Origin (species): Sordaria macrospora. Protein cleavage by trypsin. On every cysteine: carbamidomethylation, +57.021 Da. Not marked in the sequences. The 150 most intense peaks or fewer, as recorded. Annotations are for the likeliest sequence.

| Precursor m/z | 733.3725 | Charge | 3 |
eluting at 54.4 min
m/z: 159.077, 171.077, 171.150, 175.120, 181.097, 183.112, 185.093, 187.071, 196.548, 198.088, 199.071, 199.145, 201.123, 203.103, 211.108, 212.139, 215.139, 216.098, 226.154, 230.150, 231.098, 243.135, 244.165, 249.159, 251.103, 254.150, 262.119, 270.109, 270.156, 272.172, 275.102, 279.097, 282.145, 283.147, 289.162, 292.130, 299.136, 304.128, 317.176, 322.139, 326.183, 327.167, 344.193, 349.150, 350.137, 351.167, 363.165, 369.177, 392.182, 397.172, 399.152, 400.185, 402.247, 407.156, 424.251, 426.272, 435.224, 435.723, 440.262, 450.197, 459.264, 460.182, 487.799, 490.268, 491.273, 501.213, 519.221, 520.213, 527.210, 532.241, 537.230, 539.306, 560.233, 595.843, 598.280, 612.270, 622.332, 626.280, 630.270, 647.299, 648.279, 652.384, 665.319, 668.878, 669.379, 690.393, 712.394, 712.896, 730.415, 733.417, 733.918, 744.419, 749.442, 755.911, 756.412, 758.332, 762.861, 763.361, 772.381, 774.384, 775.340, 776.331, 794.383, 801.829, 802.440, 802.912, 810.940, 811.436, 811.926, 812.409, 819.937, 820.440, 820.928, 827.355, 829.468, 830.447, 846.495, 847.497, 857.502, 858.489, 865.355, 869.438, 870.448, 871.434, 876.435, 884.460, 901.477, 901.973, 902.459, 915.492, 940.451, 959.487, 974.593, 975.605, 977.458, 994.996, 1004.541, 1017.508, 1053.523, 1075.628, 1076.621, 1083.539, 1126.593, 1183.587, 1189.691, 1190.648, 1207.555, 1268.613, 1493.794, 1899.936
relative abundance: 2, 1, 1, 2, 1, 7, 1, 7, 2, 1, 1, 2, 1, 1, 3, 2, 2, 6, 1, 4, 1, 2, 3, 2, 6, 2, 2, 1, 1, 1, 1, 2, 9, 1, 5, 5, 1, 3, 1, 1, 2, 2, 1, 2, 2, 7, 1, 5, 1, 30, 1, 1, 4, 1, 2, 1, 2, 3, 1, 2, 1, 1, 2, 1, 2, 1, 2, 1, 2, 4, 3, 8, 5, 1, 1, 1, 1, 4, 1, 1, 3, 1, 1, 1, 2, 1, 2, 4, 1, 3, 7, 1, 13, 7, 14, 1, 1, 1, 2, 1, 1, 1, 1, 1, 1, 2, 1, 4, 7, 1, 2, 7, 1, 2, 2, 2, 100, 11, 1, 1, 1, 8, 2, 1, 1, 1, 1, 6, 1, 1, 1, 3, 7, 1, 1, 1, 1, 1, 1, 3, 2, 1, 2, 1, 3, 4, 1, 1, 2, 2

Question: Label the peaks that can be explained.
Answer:
* 846.50 = y_8
* 397.17 = b_4
* 749.44 = y_7
* 847.50 = y_8 M+1
* 282.15 = b_3
* 539.31 = y_5
* 187.07 = int AD
* 755.91 = y_14++
* 183.11 = a_2
* 974.59 = y_9
* 251.10 = int DY-CO
* 216.10 = int QS
* 289.16 = y_3
* 292.13 = int YQ
* 560.23 = b_5
* 369.18 = a_4
* 402.25 = y_4
* 230.15 = int TK
* 532.24 = a_5
* 211.11 = b_2
* 1189.69 = y_11
* 304.13 = int SSF-H2O
* 1075.63 = y_10
* 829.47 = y_8-NH3
* 1493.79 = y_14-NH3
* 175.12 = y_1
* 254.15 = a_3
* 349.15 = int SFN
* 262.12 = int FN
* 279.10 = int DY
* 819.94 = y_15++
* 1899.94 = y_17-NH3
* 712.39 = y_13++
* 212.14 = int TK-H2O
* 326.18 = int NTK-H2O
* 450.20 = int QSSF
* 350.14 = int ADY
* 487.80 = y_9++
* 159.08 = int AD-CO
* 198.09 = int QS-H2O
* 322.14 = int SSF
* 270.16 = y_5++
* 975.61 = y_9 M+1
* 901.48 = y_16++
* 226.15 = int KP
* 407.16 = int DYQ
* 668.88 = y_12++
* 363.17 = int FNT
* 652.38 = y_6
* 344.19 = int NTK
* 810.94 = y_15-H2O++
* 283.15 = b_3 M+1

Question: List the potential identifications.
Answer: (-17.03)-QVADYQSSFNTKPPIHIGGR
Confidence in the match: confident, 99%

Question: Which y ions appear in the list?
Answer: y1, y3, y4, y5, y6, y7, y8, y9, y10, y11, y12, y13, y14, y15 and y16.